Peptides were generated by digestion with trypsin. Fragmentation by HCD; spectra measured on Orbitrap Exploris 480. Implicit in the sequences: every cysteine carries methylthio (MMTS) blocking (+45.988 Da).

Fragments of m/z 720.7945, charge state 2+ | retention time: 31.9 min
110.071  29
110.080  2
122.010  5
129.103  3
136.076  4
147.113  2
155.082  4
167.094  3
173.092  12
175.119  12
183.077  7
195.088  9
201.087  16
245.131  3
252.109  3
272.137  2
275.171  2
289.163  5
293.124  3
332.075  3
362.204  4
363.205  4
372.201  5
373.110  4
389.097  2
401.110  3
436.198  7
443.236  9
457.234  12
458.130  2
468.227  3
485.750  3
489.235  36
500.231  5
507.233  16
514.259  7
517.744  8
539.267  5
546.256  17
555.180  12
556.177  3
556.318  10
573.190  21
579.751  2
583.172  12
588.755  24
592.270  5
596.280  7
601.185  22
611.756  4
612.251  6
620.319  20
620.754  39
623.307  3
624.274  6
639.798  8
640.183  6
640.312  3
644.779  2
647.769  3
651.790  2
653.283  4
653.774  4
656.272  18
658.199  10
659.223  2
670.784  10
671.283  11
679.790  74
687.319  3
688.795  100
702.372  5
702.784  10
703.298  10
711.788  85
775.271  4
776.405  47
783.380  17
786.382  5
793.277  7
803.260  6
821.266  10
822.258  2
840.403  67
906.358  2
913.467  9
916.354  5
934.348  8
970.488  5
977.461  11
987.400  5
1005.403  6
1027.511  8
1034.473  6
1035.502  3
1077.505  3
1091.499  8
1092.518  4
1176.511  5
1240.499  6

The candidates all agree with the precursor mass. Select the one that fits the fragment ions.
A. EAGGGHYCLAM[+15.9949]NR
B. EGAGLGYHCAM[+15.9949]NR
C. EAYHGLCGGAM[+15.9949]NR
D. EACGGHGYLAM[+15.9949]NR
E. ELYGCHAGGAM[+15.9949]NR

D, which is EACGGHGYLAM[+15.9949]NR. Series b and y, matched ions: 12 for A, 8 for B, 10 for C, 21 for D and 7 for E.

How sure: confident, 99%
Peak annotations: 110.071 immonium H, 136.076 immonium Y, 167.094 internal GH-CO, 173.092 a2, 175.119 y1, 183.077 b2-H2O, 195.088 internal GH, 201.087 b2, 252.109 internal GGH, 272.137 y2-NH3, 289.163 y2, 332.075 b3-H2O, 372.201 y3-CH4SO, 389.097 b4-H2O, 436.198 y3, 443.236 y4-CH4SO, 457.234 y8-CH4SO++, 489.235 y8++, 507.233 y4, 514.259 y10-CH4SO++, 517.744 y9++, 546.256 y10++, 556.318 y5-CH4SO, 573.190 a6, 583.172 b6-H2O, 588.755 y11-CH4SO++, 601.185 b6, 620.319 y5, 620.754 y11++, 624.274 y12-CH4SO++, 656.272 y12++, 658.199 b7, 688.795 parent-CH4SO++, 711.788 parent-H2O++, 776.405 y7-CH4SO, 783.380 y6, 793.277 a8, 803.260 b8-H2O, 821.266 b8, 840.403 y7, 906.358 a9, 913.467 y8-CH4SO, 934.348 b9, 970.488 y9-CH4SO, 977.461 y8, 1027.511 y10-CH4SO, 1034.473 y9, 1091.499 y10, 1240.499 y11